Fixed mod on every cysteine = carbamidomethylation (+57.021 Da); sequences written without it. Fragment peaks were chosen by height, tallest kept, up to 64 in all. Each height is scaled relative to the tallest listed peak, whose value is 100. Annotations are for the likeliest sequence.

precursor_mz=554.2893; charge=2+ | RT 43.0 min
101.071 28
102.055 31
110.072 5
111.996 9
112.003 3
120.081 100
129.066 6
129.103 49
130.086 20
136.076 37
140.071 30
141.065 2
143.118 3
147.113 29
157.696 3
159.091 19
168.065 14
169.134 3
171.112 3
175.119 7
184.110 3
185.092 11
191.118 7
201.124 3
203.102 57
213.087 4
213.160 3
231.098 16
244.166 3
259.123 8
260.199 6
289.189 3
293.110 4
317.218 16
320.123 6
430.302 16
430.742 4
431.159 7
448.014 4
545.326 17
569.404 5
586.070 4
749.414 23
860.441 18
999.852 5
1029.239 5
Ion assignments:
* 120.081 = imm(F)
* 203.102 = a2
* 129.103 = y1-H2O
* 102.055 = imm(E)
* 147.113 = y1
* 101.071 = imm(Q)
* 749.414 = y7
* 130.086 = y1-NH3
* 860.441 = y8-NH3
* 545.326 = y5
* 231.098 = b2
* 317.218 = y3
* 430.302 = y4
* 320.123 = internal GFD
* 260.199 = y2
* 213.087 = b2-H2O
* 143.118 = internal LG-CO
* 171.112 = internal LG
Top hit: TEQGFDLGLK
Certainty: 0.99
Alternatives: none
Modified residues: none; Formula: C49H78N12O17; Explained intensity: 67%; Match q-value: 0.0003; Residues whose order the peaks leave open: T1-E2, G4-F5

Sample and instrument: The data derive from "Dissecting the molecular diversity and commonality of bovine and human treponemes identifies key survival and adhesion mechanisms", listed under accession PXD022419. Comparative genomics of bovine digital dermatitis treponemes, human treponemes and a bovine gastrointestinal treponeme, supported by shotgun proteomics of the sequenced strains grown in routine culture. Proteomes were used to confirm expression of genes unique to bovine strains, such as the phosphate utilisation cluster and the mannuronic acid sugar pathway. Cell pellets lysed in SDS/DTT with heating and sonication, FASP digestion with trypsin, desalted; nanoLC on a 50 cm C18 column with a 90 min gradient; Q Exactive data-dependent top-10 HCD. Sample conditions: organism: Treponema pedis; material: cell pellet. Protease used: trypsin. Data were collected on Q Exactive.